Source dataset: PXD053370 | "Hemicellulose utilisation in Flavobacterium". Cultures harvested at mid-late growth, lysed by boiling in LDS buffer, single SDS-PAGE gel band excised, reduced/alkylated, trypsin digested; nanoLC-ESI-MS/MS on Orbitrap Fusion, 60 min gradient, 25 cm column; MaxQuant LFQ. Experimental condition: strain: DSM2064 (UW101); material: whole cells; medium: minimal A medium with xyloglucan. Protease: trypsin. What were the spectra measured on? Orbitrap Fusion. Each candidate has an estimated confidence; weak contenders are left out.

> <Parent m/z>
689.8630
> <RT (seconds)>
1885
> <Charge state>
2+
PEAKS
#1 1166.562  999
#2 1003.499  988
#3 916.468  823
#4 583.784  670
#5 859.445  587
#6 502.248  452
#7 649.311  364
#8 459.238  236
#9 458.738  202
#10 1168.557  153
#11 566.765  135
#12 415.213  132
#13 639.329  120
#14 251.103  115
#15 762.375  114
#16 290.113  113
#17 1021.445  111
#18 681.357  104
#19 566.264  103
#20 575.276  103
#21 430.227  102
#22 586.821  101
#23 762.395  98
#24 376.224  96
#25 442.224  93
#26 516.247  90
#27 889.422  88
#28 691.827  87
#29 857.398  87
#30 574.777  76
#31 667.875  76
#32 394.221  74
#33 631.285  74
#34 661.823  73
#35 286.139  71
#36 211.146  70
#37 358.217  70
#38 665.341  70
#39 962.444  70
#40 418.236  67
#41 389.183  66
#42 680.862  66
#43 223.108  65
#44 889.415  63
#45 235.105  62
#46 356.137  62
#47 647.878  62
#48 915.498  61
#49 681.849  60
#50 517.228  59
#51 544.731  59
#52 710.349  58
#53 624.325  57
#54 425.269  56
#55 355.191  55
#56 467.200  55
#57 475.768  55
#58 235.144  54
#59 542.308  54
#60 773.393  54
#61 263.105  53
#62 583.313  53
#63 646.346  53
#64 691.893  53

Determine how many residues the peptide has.
Peptide length = 12 residues.

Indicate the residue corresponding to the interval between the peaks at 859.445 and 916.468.
The observed gap, 57.023, agrees with the residue mass of glycine (G), 57.021.

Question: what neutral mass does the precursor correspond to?
1377.711 Da = 2 × (m/z − 1.00728).

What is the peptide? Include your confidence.
LVYSGPIFSHMK
Est. probability: 99%
Other contenders: none found

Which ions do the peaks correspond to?
internal YS-CO 223.108 | internal FS 235.105 | internal YS 251.103 | internal SHM 356.137 | b3 376.224 | y3 415.213 | y7^2 430.227 | y8^2 458.738 | y8^2 13C 459.238 | y4 502.248 | y10-H2O^2 574.777 | y10-NH3^2 575.276 | y10^2 583.784 | y5 649.311 | precursor-H2O^2 680.862 | y6 762.395 | y7 859.445 | y8 916.468 | y9 1003.499 | y10 1166.562